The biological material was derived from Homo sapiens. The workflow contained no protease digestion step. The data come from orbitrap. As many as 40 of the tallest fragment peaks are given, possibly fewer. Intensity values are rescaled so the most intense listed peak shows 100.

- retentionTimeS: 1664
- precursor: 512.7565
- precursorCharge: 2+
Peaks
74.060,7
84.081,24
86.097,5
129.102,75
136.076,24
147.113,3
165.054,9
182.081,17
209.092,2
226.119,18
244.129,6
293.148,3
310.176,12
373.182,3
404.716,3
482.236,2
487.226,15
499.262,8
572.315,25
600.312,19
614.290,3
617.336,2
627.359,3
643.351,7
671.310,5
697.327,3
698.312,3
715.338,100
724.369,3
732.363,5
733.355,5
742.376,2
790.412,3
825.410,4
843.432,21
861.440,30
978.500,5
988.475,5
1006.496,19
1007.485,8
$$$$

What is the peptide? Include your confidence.
TDRNIDKY
Confidence: 99%

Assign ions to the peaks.
715.338 (b6) | 572.315 (a5) | 84.081 (immonium K-NH3) | 136.076 (immonium Y) | 843.432 (b7) | 600.312 (b5) | 182.081 (y1) | 487.226 (b4) | 310.176 (y2) | 499.262 (internal-DRNI) | 74.060 (a1) | 244.129 (internal-DK) | 86.097 (immonium L/I) | 293.148 (y2-NH3) | 790.412 (y6-H2O) | 373.182 (b3) | 404.716 (y6++) | 697.327 (b6-H2O) | 698.312 (b6-NH3)